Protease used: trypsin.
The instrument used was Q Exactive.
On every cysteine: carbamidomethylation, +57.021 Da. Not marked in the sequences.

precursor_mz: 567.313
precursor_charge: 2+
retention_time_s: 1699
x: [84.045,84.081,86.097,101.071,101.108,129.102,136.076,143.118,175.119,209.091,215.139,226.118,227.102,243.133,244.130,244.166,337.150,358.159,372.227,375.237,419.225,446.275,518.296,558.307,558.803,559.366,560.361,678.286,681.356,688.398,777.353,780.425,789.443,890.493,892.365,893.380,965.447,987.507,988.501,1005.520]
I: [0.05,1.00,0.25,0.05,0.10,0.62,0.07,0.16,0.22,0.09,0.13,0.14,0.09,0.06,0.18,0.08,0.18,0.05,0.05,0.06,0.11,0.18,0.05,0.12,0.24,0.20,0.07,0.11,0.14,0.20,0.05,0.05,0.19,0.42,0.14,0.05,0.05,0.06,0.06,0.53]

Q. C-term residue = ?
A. R = arginine.

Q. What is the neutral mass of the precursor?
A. 1132.611 Da, calculated as (m/z − 1.00728) × 2.

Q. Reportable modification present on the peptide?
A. No, nothing to report.

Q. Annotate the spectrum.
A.
84.045	E-H2O immonium
84.081	K-NH3 immonium
86.097	L/I immonium
101.108	a1
175.119	y1
215.139	internal-EI-CO
226.118	b2-H2O
227.102	b2-NH3
243.133	internal-EI
244.130	b2
375.237	y3
446.275	y4
558.307	p-H2O^2
558.803	p-NH3^2
688.398	y6
789.443	y7
890.493	y8
987.507	y9-H2O
988.501	y9-NH3
1005.520	y9

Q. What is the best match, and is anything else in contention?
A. KDTTEIASLR
Est. probability: 99%
Could also be: none close
Further peaks fit a co-eluting peptide: EPQVYVTGNK [z=2] - y4 419.225, y5 518.296, y6 681.356, y7 780.425